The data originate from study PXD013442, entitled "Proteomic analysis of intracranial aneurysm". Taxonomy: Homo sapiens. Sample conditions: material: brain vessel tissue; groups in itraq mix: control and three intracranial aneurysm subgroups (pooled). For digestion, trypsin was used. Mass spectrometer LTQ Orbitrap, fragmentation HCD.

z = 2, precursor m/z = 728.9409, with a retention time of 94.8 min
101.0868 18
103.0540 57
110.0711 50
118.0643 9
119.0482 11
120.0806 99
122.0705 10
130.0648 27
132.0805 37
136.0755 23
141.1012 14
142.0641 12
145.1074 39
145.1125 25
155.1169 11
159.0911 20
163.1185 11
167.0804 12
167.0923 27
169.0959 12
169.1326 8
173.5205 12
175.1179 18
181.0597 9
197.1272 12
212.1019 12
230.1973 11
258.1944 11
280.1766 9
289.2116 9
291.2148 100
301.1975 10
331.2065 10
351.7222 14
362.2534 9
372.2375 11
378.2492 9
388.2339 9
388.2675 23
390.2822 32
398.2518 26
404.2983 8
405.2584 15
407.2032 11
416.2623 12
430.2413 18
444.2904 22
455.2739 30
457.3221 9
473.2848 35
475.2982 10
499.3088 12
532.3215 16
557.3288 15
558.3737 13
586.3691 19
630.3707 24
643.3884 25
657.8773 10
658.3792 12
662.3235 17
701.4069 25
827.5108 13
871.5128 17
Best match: [iTRAQ4plex]-IASGLGLAWIVGR
Posterior probability: 99%
Formula: C65[13C]3H113N18[15N]O16 | Calculated mass: 1455.8684 Da | Error: -0.8 ppm | Bond coverage: 10 of 12 | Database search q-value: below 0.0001
Fragment assignments:
101.0868 18 ?
103.0540 57 ?
110.0711 50 ?
118.0643 9 ?
119.0482 11 ?
120.0806 99 ?
122.0705 10 ?
130.0648 27 ?
132.0805 37 ?
136.0755 23 ?
141.1012 14 ?
142.0641 12 ?
145.1074 39 cleaved tag
145.1125 25 ?
155.1169 11 ?
159.0911 20 immonium W
163.1185 11 ?
167.0804 12 ?
167.0923 27 ?
169.0959 12 ?
169.1326 8 ?
173.5205 12 ?
175.1179 18 y1
181.0597 9 ?
197.1272 12 ?
212.1019 12 ?
230.1973 11 a1
258.1944 11 b1
280.1766 9 ?
289.2116 9 ?
291.2148 100 ?
301.1975 10 ?
331.2065 10 y3
351.7222 14 ?
362.2534 9 ?
372.2375 11 ?
378.2492 9 ?
388.2339 9 ?
388.2675 23 a3
390.2822 32 ?
398.2518 26 b3-H2O
404.2983 8 ?
405.2584 15 ?
407.2032 11 ?
416.2623 12 b3
430.2413 18 ?
444.2904 22 y4
455.2739 30 b4-H2O
457.3221 9 ?
473.2848 35 b4
475.2982 10 ?
499.3088 12 ?
532.3215 16 ?
557.3288 15 ?
558.3737 13 a5
586.3691 19 b5
630.3707 24 y5
643.3884 25 b6
657.8773 10 ?
658.3792 12 ?
662.3235 17 ?
701.4069 25 y6
827.5108 13 b8
871.5128 17 y8